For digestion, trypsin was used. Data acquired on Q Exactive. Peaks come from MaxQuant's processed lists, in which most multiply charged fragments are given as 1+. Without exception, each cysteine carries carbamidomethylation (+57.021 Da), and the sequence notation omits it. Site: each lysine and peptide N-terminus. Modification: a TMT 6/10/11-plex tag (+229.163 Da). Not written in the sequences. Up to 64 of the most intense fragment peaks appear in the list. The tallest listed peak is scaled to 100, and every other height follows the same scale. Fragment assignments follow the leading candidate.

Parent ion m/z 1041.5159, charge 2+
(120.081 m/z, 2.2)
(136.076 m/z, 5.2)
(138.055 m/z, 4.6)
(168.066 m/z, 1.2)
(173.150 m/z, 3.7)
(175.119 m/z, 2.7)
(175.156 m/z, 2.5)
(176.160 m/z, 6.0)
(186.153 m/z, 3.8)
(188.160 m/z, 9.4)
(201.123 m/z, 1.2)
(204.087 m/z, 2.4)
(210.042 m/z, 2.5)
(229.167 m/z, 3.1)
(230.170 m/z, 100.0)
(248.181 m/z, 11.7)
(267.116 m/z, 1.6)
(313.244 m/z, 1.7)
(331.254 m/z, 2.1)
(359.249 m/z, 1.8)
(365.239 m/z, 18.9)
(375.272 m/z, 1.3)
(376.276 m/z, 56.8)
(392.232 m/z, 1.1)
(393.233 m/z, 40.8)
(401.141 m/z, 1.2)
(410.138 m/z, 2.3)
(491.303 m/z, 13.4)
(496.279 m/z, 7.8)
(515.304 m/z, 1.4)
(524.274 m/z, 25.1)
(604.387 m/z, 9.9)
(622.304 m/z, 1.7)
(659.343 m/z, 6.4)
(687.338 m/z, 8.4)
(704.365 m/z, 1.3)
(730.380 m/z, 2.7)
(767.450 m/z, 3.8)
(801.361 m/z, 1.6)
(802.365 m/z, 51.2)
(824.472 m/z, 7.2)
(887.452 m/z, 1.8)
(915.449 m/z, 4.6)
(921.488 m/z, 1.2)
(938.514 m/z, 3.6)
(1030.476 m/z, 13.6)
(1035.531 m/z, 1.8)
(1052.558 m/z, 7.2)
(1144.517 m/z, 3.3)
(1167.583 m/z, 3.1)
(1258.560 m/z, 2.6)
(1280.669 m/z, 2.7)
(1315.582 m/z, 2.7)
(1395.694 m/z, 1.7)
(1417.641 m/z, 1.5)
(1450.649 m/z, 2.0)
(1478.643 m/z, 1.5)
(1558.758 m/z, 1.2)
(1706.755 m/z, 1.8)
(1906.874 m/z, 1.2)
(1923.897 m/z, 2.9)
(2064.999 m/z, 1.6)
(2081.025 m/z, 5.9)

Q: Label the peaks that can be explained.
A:
136.076 → immonium Y
230.170 → whole tag
359.249 → y1-NH3
365.239 → a1
376.276 → y1
393.233 → b1
401.141 → internal DNNG
410.138 → internal MYD
491.303 → y2
496.279 → a2
524.274 → b2
604.387 → y3
659.343 → a3
687.338 → b3
767.450 → y4
802.365 → b4
824.472 → y5
887.452 → a5
915.449 → b5
921.488 → y6-NH3
938.514 → y6
1030.476 → b6
1035.531 → y7-NH3
1052.558 → y7
1144.517 → b7
1167.583 → y8
1258.560 → b8
1280.669 → y9
1315.582 → b9
1395.694 → y10
1450.649 → a10
1478.643 → b10
1558.758 → y11
1706.755 → b12

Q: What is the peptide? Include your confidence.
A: YMYDIDNNGYLDK
Certainty: 0.99

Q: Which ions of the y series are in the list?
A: y1, y2, y3, y4, y5, y6, y7, y8, y9, y10 and y11.

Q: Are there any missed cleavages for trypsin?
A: There are none.